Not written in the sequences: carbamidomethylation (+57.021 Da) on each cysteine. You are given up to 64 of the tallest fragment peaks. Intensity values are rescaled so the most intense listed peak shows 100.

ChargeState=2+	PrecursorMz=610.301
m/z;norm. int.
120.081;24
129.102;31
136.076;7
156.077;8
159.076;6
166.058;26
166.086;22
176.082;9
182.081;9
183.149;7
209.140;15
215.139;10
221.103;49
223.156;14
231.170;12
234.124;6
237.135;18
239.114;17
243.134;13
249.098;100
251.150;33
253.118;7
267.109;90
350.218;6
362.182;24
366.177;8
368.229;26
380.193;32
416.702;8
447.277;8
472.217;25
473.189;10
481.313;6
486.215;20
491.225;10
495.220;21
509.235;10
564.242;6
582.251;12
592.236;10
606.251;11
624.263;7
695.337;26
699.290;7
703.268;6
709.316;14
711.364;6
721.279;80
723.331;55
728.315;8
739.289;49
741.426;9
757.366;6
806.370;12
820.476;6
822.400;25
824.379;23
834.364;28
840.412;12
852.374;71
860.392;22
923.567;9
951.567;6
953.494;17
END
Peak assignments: 231.170 (y2 +VL), 368.229 (y3 +H), 481.313 (y4 +L), 711.364 (y6 +DD), 840.412 (y7 +E), 953.494 (y8 +L), 267.109 (b2 +EH), 380.193 (b3 +L), 509.235 (b4 +E), 624.263 (b5 +D), 739.289 (b6 +D), 852.374 (b7 +L), 495.220 (b8 2+ +H), 350.218 (y3-H2O), 822.400 (y7-H2O), 249.098 (b2-H2O), 362.182 (b3-H2O), 491.225 (b4-H2O), 606.251 (b5-H2O), 721.279 (b6-H2O), 834.364 (b7-H2O), 486.215 (b8-H2O 2+), 239.114 (a2), 824.379 (a7), 209.140 (HV-CO internal), 215.139 (LE-CO internal), 223.156 (HL-CO internal), 237.135 (HV internal), 243.134 (LE internal), 251.150 (HL internal), 366.177 (DLH internal), 473.189 (LEDD internal)
Leading candidate: EHLEDDLHVL, 0.99
Modified residues: none
Calculated mass: 1218.5881 Da
Backbone bonds with an ion: 7 of 9
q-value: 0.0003
Precursor neutral mass: 1218.587 Da

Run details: The sample was prepared from Caenorhabditis elegans. Protease for the digest: chymotrypsin.